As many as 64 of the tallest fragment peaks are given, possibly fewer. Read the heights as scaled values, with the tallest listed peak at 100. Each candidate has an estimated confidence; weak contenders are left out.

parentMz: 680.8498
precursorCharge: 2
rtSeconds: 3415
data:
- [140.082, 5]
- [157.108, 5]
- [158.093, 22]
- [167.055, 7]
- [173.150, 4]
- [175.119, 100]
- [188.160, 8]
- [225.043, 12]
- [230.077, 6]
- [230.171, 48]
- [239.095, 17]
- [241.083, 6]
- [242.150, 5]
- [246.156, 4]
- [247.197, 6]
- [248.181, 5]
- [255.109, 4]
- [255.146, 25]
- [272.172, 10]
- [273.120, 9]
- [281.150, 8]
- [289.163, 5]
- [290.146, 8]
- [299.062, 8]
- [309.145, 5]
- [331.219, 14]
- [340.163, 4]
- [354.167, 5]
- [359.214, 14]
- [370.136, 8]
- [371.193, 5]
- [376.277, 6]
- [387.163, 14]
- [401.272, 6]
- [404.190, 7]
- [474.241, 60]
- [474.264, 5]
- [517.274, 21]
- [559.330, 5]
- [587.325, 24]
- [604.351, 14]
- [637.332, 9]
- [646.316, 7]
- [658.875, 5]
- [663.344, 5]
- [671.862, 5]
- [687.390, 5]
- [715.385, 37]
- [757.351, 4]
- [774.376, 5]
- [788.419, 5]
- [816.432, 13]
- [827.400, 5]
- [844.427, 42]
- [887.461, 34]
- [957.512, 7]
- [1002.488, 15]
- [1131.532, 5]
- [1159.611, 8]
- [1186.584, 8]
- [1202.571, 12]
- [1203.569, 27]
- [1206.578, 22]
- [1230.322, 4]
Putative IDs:
1. [TMT6plex]-EDLQELNDR (confidence 0.99)
Formula: C53[13C]4H94N15[15N]O22
Calculated monoisotopic mass: 1359.6833 Da
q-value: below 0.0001
Protein: Prelamin-A/C (Lmna, P48678)
Species: Mus musculus
Observed mass: 1359.685 Da
Fragment assignments: 157.108: y(1)-H2O | 158.093: y(1)-NH3 | 175.119: y(1) | 230.077: internal-ND | 230.171: intact tag | 242.150: internal-LQ | 273.120: y(2)-NH3 | 290.146: y(2) | 331.219: a(1) | 359.214: b(1) | 371.193: internal-LQE | 387.163: y(3)-NH3 | 404.190: y(3) | 474.241: b(2) | 517.274: y(4) | 559.330: a(3) | 587.325: b(3) | 646.316: y(5) | 687.390: a(4) | 715.385: b(4) | 757.351: y(6)-NH3 | 774.376: y(6) | 816.432: a(5) | 827.400: b(5)-NH3 | 844.427: b(5) | 887.461: y(7) | 957.512: b(6) | 1002.488: y(8) | 1186.584: b(8)

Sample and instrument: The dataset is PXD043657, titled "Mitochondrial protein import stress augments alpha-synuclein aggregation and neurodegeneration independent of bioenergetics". The biological source of the sample is Mus musculus. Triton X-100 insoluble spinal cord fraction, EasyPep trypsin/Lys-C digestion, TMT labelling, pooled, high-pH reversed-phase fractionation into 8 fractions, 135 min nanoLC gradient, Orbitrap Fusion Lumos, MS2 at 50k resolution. For digestion, trypsin was used. The instrument used was Orbitrap Fusion Lumos.